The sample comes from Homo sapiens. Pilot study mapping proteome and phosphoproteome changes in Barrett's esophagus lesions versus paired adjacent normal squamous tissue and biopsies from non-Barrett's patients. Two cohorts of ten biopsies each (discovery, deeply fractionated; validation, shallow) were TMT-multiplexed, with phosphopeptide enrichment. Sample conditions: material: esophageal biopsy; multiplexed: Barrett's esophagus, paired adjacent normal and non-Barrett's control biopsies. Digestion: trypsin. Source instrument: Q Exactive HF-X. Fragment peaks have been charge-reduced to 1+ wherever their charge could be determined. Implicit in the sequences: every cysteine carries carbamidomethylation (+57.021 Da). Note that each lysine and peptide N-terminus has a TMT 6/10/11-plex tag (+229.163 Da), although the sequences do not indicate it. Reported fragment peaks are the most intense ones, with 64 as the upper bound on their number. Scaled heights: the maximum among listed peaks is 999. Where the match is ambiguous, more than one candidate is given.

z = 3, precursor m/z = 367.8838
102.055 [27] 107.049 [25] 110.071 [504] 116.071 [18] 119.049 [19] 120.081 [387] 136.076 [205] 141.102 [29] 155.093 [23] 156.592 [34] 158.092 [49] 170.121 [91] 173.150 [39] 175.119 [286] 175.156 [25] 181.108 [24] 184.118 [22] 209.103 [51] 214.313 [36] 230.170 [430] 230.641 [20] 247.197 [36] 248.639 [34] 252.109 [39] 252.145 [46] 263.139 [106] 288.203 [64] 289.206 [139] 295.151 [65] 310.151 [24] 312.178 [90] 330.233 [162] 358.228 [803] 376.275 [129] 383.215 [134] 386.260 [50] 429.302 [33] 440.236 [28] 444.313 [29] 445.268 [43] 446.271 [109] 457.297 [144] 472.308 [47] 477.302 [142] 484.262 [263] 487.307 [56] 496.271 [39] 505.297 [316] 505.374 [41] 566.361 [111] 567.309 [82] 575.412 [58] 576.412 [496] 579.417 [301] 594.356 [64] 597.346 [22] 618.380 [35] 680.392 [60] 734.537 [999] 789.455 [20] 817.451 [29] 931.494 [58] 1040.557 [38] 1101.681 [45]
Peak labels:
m/z 110.071: H immonium
m/z 120.081: F immonium
m/z 156.592: y2^2+
m/z 158.092: y1-NH3
m/z 175.119: y1
m/z 181.108: int(AH-CO)
m/z 209.103: int(AH)
m/z 230.170: cleaved tag
m/z 295.151: y2-NH3
m/z 310.151: int(TAH)
m/z 312.178: y2
m/z 330.233: a1
m/z 358.228: b1
m/z 383.215: y3
m/z 477.302: a2
m/z 484.262: y4
m/z 505.297: b2
m/z 597.346: y5
m/z 618.380: b3
Suggested sequence: QFLTAHR - very high, 98%
Mods: only the fixed ones
Elemental formula: C47[13C]4H81N14[15N]O12
Monoisotopic mass: 1100.6294 Da
Source protein: Protoporphyrinogen oxidase (PPOX, P50336)
Taxon: Homo sapiens
Neutral mass: 1100.630 Da
Order not shown by the fragments: none